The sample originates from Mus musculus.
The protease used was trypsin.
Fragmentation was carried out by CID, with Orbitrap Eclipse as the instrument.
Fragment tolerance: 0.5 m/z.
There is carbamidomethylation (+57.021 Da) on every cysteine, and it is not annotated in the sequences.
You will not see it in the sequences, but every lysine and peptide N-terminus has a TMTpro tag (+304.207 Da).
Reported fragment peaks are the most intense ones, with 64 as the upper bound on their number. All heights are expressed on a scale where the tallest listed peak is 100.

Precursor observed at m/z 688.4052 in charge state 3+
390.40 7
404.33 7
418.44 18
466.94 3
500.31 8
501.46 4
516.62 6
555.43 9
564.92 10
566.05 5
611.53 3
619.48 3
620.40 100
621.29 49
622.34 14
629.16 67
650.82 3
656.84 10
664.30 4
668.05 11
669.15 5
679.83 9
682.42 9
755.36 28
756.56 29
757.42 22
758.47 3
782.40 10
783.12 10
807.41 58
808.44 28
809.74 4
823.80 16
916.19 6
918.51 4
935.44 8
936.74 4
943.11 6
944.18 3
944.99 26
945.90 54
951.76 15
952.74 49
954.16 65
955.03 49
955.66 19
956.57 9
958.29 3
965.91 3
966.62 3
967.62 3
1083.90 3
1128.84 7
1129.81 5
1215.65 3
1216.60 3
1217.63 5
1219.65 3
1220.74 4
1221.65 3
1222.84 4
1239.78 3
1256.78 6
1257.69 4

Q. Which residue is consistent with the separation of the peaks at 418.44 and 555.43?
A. The spacing of 136.99 matches histidine (H), whose residue mass is 137.06.

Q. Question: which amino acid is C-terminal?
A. Arginine, written R.

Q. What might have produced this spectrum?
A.
- IHHDQPVKPLDR (confidence 0.99)

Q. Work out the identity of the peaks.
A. 390.40 (a1), 404.33 (b4^2), 418.44 (b1), 466.94 (y5^2), 500.31 (y4), 555.43 (b2), 564.92 (y7^2), 629.16 (y8^2), 682.42 (prec-H2O^3), 755.36 (y10^2), 782.40 (b8^2), 807.41 (b4), 808.44 (b4 M+1), 823.80 (y11^2), 918.51 (b5-NH3), 935.44 (b5), 944.99 (b11^2), 1128.84 (y7), 1129.81 (y7 M+1), 1256.78 (y8), 1257.69 (y8 M+1)